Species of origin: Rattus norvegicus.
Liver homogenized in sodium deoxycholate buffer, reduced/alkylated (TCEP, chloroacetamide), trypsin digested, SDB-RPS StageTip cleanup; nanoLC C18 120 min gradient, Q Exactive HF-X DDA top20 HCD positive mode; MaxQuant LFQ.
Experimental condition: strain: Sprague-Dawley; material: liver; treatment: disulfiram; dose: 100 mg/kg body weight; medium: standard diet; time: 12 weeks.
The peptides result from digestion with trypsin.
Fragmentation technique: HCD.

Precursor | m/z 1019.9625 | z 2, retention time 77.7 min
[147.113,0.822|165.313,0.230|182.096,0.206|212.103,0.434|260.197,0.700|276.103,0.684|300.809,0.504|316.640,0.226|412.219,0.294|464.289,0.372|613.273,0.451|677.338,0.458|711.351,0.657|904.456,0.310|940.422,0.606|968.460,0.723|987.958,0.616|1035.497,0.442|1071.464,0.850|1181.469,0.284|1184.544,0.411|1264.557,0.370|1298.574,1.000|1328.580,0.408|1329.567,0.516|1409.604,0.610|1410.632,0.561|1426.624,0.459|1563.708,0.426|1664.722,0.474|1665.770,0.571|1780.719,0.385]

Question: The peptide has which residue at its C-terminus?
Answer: Residue: lysine (K).

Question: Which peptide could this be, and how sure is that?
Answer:
- GAM[Oxidation]VTHQNIMNDC[Carbamidomethyl]SGFIK: 0.99

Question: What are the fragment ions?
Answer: 147.113 -> y1 +K | 260.197 -> y2 +I | 464.289 -> y4 +GF | 711.351 -> y6 +C[Carbamidomethyl]S | 940.422 -> y8 +ND | 1071.464 -> y9 +M | 1184.544 -> y10 +I | 1298.574 -> y11 +N | 1426.624 -> y12 +Q | 1563.708 -> y13 +H | 276.103 -> b3 +GAM[Oxidation] | 613.273 -> b6 +VTH | 968.460 -> b9 +QNI | 1328.580 -> b12 +MND | 1409.604 -> y12-NH3 | 212.103 -> b3-CH4SO | 412.219 -> b5-CH4SO | 677.338 -> b7-CH4SO | 987.958 -> precursor-CH4SO^2

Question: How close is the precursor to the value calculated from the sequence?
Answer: m/z calculated: 1019.9608. Resulting error: +1.7 ppm.

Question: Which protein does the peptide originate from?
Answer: Long-chain-fatty-acid--CoA ligase 1 (Acsl1, P18163), residues 286 to 303.